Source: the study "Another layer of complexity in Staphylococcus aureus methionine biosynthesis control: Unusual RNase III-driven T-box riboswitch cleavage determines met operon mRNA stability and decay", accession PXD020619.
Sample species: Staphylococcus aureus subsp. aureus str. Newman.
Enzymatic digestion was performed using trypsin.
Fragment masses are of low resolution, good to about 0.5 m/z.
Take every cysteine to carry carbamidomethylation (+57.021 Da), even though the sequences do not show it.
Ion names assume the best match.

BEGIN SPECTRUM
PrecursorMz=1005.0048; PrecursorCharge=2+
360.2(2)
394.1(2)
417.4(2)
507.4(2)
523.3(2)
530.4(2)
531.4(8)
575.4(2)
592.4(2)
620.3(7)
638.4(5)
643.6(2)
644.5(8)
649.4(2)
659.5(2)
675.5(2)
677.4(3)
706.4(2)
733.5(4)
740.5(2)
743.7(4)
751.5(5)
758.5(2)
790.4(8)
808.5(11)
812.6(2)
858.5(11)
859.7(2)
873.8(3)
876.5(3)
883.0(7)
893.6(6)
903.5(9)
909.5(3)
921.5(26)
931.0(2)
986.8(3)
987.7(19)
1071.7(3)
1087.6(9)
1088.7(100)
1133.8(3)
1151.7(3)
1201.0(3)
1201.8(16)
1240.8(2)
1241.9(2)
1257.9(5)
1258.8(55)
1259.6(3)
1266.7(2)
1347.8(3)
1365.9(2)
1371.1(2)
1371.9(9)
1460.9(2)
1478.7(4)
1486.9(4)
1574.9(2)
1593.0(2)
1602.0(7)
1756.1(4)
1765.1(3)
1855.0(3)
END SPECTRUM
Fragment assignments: 417.4 (y3), 523.3 (b4), 531.4 (y4), 620.3 (b5-H2O), 638.4 (b5), 644.5 (y5), 733.5 (b6-H2O), 743.7 (y6), 751.5 (b6), 790.4 (b7-H2O), 808.5 (b7), 858.5 (y7), 859.7 (y7 13C), 883.0 (y15(2+)), 893.6 (a8), 903.5 (b8-H2O), 921.5 (b8), 987.7 (y8), 1071.7 (y9-NH3), 1088.7 (y9), 1151.7 (b10), 1201.8 (y10), 1240.8 (y11-H2O), 1258.8 (y11), 1266.7 (b11), 1347.8 (b12-H2O), 1365.9 (b12), 1371.9 (y12), 1460.9 (b13-H2O), 1478.7 (b13), 1486.9 (y13), 1574.9 (b14-H2O), 1602.0 (y14), 1756.1 (b15), 1765.1 (y15), 1855.0 (b16)
Peptide: MLYDDLGITEDVLNYVK(+8)
Certainty: almost certain, 99%
Competing matches: nothing close
PTMs: a heavy SILAC label on K17
Molecular formula: C84[13C]6H141N17[15N]2O30S
Calculated monoisotopic mass: 2007.9954 Da
Mass error: -0.2 ppm
Cleavages seen: 15 of 16
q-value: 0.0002
Source protein: ribonucleoside-diphosphate reductase (nrdF, A0A0H3K6R4)
Position in protein: 242-258
Organism: Staphylococcus aureus
Neutral mass: 2007.995 Da
Order not shown by the fragments: M1-L2